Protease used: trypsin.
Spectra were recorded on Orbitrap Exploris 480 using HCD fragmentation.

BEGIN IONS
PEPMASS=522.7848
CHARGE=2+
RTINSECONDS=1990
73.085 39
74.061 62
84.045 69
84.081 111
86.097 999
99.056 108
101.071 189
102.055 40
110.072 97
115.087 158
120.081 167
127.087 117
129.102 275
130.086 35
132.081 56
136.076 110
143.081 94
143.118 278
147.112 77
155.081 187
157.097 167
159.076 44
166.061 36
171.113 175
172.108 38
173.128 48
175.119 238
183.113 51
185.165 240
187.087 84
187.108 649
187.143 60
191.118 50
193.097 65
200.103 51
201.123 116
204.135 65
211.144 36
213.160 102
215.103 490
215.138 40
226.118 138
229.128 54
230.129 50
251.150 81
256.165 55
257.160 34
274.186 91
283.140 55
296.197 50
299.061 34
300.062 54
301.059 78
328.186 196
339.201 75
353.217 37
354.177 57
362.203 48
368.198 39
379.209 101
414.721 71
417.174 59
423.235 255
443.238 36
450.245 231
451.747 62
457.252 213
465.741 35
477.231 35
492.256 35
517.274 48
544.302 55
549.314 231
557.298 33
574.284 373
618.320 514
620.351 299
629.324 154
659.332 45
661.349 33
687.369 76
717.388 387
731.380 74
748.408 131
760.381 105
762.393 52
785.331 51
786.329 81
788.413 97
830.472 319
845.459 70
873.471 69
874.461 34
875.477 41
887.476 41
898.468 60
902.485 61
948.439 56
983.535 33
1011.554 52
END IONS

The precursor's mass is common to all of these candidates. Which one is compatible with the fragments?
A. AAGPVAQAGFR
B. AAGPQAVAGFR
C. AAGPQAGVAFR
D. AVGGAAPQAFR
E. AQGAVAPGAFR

Choice B, AAGPQAVAGFR. Tally of matched b and y ions: 10 for A, 12 for B, 10 for C, 3 for D and 5 for E.

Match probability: 0.99
What each peak is: imm(Q-NH3) = 84.045, imm(Q) = 101.071, a2 = 115.087, imm(F) = 120.081, b2 = 143.081, a3 = 172.108, y1 = 175.119, b3 = 200.103, y3 = 379.209, y8-NH3(2+) = 414.721, y8(2+) = 423.235, y4 = 450.245, y9(2+) = 451.747, y5 = 549.314, y6 = 620.351, y7-NH3 = 731.380, y7 = 748.408, y8 = 845.459, y9 = 902.485
Apparently also in the isolation window: DVLVTNEVR, charge 2, m/z 522.79; its peaks: b2 = 215.103, y2 = 274.186, b3 = 328.186, y4 = 517.274, y5 = 618.320, y6 = 717.388, y7 = 830.472